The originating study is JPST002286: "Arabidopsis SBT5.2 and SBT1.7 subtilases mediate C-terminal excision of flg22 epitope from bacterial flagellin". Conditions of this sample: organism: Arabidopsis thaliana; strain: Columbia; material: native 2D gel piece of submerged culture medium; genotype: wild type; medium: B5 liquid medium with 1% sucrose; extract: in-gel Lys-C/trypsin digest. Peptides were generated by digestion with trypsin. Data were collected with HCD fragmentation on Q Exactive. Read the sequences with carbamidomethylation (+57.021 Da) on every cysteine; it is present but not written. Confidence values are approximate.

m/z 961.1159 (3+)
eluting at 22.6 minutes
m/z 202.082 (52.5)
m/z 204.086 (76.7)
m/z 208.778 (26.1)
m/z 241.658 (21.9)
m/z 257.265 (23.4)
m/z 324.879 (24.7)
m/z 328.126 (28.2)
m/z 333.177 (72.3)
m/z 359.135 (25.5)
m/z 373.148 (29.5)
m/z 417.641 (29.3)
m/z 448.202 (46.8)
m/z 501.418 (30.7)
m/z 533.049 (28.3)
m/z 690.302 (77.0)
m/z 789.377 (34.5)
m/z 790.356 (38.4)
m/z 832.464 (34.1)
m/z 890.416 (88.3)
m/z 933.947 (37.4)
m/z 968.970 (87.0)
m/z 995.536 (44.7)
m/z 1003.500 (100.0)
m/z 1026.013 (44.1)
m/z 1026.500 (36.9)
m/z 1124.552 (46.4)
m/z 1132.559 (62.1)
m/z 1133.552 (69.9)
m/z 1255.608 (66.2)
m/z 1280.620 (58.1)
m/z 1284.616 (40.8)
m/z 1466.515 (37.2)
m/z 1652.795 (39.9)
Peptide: SNNGPM[Oxidation]NTLATDGANKFELTVQNDGEK
Confidence in the match: fairly confident
Chemical formula: C118H189N35O47S
Share of listed intensity explained: 46%
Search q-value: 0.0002
Neutral mass: 2880.326 Da
Peak assignments:
202.08 b2
333.18 y3
359.14 int(PM[Oxidation]N)
373.15 b4
448.20 y4
690.30 y6
789.38 y7
890.42 y8
968.97 y18(2+)
1003.50 y9
1124.55 y21-NH3(2+)
1132.56 y10